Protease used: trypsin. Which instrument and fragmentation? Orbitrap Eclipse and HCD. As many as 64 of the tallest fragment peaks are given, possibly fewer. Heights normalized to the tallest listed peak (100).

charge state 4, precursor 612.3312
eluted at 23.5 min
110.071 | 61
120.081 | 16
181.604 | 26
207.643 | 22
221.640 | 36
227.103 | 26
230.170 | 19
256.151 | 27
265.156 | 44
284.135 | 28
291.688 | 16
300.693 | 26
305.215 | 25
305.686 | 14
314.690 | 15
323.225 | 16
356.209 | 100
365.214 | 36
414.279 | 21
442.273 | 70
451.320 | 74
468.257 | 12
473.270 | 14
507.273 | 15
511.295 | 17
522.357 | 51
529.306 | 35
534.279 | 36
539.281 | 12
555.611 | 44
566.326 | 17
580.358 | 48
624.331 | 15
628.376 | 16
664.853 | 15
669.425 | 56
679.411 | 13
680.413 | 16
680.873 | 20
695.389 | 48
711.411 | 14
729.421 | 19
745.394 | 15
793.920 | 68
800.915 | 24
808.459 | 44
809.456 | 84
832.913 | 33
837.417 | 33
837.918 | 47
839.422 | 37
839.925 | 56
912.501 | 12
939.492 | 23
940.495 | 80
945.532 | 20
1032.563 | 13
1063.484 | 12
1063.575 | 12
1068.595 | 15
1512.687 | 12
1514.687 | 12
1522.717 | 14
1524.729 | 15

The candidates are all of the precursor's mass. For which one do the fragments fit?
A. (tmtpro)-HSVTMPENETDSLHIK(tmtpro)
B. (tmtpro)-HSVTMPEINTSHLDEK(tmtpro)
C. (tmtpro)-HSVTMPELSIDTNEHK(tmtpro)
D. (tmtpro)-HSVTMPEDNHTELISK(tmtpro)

B
Matching b and y ions: 12 for A, 18 for B, 13 for C and 12 for D.

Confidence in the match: 0.99
Fragment ions: y1 451.32 | y2 580.36 | y3 695.39 | y5 945.53 | y5++ 473.27 | y6 1032.56 | y8++ 624.33 | y9++ 680.87 | y10++ 745.39 | y11++ 793.92 | b1 442.27 | b1++ 221.64 | b2 529.31 | b2++ 265.16 | b3 628.38 | b3++ 314.69 | b4 729.42 | b4++ 365.21 | b2-H2O 511.30 | b2-H2O++ 256.15 | b3-H2O++ 305.69 | b4-H2O 711.41 | b4-H2O++ 356.21 | a1 414.28 | int(PE) 227.10 | immonium H 110.07 | whole tag 305.22